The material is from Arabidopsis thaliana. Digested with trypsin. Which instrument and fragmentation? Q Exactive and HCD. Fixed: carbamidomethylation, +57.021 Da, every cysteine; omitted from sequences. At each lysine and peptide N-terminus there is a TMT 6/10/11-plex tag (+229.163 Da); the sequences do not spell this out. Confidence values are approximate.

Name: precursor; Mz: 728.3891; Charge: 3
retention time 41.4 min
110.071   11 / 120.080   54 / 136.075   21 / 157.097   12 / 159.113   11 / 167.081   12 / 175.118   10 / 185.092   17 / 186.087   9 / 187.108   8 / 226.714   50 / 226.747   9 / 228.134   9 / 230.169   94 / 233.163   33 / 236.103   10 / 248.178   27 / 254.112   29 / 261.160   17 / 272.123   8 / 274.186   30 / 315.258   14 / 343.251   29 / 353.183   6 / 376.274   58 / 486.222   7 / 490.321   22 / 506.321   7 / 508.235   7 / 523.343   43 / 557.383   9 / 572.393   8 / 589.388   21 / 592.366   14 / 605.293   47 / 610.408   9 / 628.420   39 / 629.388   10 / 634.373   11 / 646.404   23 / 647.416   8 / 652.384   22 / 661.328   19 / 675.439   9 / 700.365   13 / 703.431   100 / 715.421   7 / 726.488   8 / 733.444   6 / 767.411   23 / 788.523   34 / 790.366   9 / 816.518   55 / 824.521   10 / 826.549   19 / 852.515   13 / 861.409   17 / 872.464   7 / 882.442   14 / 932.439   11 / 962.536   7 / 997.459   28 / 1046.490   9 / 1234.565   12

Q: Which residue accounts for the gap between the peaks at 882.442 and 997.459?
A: The residue matching the gap of 115.017 is aspartate (D), residue mass 115.027.

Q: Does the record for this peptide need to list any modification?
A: No, none.

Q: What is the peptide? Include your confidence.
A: IFVGGIPSSVDDDEFK - near certain, 99%

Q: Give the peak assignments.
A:
m/z 376.274: y_1
m/z 523.343: y_2
m/z 652.384: y_3
m/z 767.411: y_4
m/z 882.442: y_5
m/z 997.459: y_6
m/z 343.251: b_1
m/z 490.321: b_2
m/z 589.388: b_3
m/z 646.404: b_4
m/z 703.431: b_5
m/z 816.518: b_6
m/z 634.373: y_3-H2O
m/z 315.258: a_1
m/z 675.439: a_5
m/z 788.523: a_6
m/z 157.097: VG internal
m/z 159.113: SV-CO internal
m/z 167.081: PS-H2O internal
m/z 185.092: PS internal
m/z 187.108: SV internal
m/z 228.134: GGI internal
m/z 254.112: PSS-H2O internal
m/z 272.123: PSS internal
m/z 486.222: PSSVD internal
m/z 120.080: imm(F)
m/z 230.169: whole tag
m/z 647.416: b_4 M+1